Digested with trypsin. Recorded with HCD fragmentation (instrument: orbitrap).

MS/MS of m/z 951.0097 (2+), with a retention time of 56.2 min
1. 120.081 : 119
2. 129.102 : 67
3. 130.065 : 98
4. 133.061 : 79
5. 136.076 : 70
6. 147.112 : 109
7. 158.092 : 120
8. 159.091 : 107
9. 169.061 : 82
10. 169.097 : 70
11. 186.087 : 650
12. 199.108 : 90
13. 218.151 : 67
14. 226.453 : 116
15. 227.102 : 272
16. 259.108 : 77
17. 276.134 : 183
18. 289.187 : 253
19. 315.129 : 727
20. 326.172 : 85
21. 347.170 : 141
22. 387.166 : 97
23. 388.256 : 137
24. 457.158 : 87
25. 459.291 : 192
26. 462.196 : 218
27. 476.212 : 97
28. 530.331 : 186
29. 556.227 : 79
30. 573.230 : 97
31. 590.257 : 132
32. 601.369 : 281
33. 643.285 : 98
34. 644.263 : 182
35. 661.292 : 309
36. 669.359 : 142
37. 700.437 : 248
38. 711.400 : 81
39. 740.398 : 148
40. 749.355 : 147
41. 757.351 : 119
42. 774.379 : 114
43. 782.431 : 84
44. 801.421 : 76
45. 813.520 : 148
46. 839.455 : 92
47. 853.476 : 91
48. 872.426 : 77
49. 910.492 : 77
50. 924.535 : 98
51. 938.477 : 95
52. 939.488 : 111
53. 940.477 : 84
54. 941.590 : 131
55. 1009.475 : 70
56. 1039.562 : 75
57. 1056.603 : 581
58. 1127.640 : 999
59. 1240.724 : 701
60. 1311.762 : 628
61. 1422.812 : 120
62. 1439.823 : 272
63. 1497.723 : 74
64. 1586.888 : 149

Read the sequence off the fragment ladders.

The precursor has m/z 951.0097 and charge 2+, which gives a neutral mass of 1900.005 Da.

Reading the y ions from the C-terminus, with water plus a proton (19.018) as the start:
y1 147.112: +128.094 = K
y2 218.151: +71.039 = A
y3 289.187: +71.036 = A
y4 388.256: +99.069 = V
y5 459.291: +71.035 = A
y6 530.331: +71.040 = A
y7 601.369: +71.038 = A
y8 700.437: +99.068 = V
y9 813.520: +113.083 = L/I
y11 1056.603: +243.083 = a gap that may be D + Q, or E + N, or G + W (this step gives no order)
y12 1127.640: +71.037 = A
y13 1240.724: +113.084 = L/I
y14 1311.762: +71.038 = A
y15 1439.823: +128.061 = Q
y16 1586.888: +147.065 = F
Subtract the last y ion from the whole peptide (MH+): 314.12 = a gap that may be Q + W (this step gives no order)

Beginning at a proton (1.007), read the b ions from the N-terminus:
b2 186.087: +185.080 = a gap that may be A + N, or G + Q (this step gives no order)
b3 315.129: +129.042 = E
b4 462.196: +147.067 = F
b5 590.257: +128.061 = Q
b6 661.292: +71.035 = A
b7 774.379: +113.087 = L/I

The steps fix <185.080>EFQALA<243.083>LVAAAVAAK, where a mass stands for residues that they leave open. Any L could be I.

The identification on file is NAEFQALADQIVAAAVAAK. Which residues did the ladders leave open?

- NA: calculated 185.080, observed 185.080
- DQ: calculated 243.086, observed 243.083
Its calculated mass is 1900.005 Da, and the precursor gives 1900.005.

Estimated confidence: 99%
Peaks accounted for:
147.112	y1
218.151	y2
289.187	y3
388.256	y4
459.291	y5
530.331	y6
601.369	y7
700.437	y8
813.520	y9
1056.603	y11
1127.640	y12
1240.724	y13
1311.762	y14
1439.823	y15
1586.888	y16
186.087	b2
315.129	b3
462.196	b4
590.257	b5
661.292	b6
774.379	b7
129.102	y1-H2O
711.400	y15-H2O^2+
169.061	b2-NH3
573.230	b5-NH3
643.285	b6-H2O
644.263	b6-NH3
757.351	b7-NH3
158.092	a2
276.134	internal FQ
347.170	internal FQA
476.212	internal AEFQ
120.081	immonium F